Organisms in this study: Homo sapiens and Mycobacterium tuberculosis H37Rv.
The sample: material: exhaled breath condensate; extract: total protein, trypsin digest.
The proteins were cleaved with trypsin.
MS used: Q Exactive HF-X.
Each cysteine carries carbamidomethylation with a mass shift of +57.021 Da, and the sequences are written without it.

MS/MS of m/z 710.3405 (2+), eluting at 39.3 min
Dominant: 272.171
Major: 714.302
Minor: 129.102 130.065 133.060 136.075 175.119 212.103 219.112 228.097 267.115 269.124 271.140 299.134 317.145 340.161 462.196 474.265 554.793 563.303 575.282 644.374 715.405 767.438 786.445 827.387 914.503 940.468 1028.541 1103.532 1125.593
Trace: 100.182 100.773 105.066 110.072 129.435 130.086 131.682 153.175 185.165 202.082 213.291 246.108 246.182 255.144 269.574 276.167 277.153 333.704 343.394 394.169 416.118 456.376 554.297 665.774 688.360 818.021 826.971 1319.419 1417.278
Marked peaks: 175.119 is y1, 272.171 is y2, 714.302 is y6, 827.387 is y7, 940.468 is y8, 1103.532 is y9, 246.108 is b3, 317.145 is b4, 255.144 is y2-NH3, 228.097 is b3-H2O, 299.134 is b4-H2O, 462.196 is b5-H2O, 575.282 is b6-H2O, 688.360 is b7-H2O, 277.153 is internal YL, 136.075 is imm Y
Suggested sequence: SGTAYLLPDDDPR (near certain)
Formula: C61H94N16O23 | Calculated monoisotopic mass: 1418.6678 Da | Error: -0.9 ppm | Backbone bonds with an ion: 7 of 12 | From protein: Conserved protein (Rv1871c, P95144) | Taxon: Mycobacterium tuberculosis | Measured neutral mass: 1418.666 Da | Residues whose order the peaks leave open: S1-T3, P8-D11